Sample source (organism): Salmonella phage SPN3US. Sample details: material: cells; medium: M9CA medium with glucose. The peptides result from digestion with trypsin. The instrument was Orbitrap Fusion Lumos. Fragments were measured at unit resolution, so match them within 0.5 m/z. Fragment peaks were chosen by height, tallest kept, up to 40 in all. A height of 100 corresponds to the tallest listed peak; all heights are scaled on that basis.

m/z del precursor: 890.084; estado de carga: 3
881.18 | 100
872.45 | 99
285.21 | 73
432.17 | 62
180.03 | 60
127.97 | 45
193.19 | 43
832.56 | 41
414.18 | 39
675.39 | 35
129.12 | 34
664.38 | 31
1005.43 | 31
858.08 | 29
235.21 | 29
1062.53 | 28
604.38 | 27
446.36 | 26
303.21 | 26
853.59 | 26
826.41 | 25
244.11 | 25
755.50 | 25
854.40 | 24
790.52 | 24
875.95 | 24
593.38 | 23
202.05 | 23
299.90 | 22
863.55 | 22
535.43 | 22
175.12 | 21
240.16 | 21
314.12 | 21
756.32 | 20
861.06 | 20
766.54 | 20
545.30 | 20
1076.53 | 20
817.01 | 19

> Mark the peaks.
mz,ion
446.36,y4+
604.38,y6+
675.39,y7+
790.52,y8+
1005.43,y11+
766.54,y16++
1062.53,y21++
303.21,b2+
432.17,b3+
545.30,b4+
872.45,b7+
832.56,b14++
861.06,b15++
285.21,b2-H2O+
414.18,b3-H2O+
1076.53,y12+ or b20++

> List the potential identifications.
[Acetyl]-LM[Oxidation]EIAQQQHAQQQAGSADASANNAK, fairly confident

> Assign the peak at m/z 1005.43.
Ion: y11+. m/z: 1005.43. Corresponds to the last 11 residues (GSADASANNAK), charge 1+.

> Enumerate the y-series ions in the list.
y4, y6, y7, y8, y11, y16 and y21.